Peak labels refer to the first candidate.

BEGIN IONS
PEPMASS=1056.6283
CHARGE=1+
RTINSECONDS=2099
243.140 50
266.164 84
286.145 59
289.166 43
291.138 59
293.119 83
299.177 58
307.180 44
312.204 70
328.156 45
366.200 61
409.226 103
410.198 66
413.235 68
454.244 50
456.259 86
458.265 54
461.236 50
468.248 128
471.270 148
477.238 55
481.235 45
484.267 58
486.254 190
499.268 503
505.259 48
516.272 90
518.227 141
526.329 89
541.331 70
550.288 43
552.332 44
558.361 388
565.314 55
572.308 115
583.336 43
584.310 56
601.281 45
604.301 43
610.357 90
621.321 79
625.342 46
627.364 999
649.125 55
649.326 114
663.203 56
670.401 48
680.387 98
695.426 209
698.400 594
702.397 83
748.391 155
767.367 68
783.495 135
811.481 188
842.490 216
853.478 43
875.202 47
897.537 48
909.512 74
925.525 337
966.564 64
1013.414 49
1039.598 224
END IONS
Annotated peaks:
- internal-HK, 266.164
- internal-ALN, 299.177
- y4-NH3, 413.235
- a4, 471.270
- internal-FHKA, 484.267
- b4, 499.268
- y5-NH3, 541.331
- y5, 558.361
- b5, 627.364
- a6, 670.401
- b6-H2O, 680.387
- y6, 695.426
- b6, 698.400
- a7, 783.495
- b7, 811.481
- y7, 842.490
- a8, 897.537
- b8, 925.525
- parent-NH3, 1039.598
Proposed peptides:
  TLFHKALNL, 99%
Matched intensity: 58%; Bond coverage: 7 of 8; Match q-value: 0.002; From protein: Cystic fibrosis transmembrane conductance regulator (CFTR, P13569); Protein positions: 1076-1084; Observed mass: 1055.621 Da

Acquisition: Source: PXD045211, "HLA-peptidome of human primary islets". The sample derives from Homo sapiens. Sample details: material: pancreatic islets; clinical group: non-diabetic donor; treatment: none (untreated); extract: HLA class I-bound peptides (W6/32 immunoprecipitation). Enzyme: none (no digestion step). Mass spectrometer used: timsTOF SCP.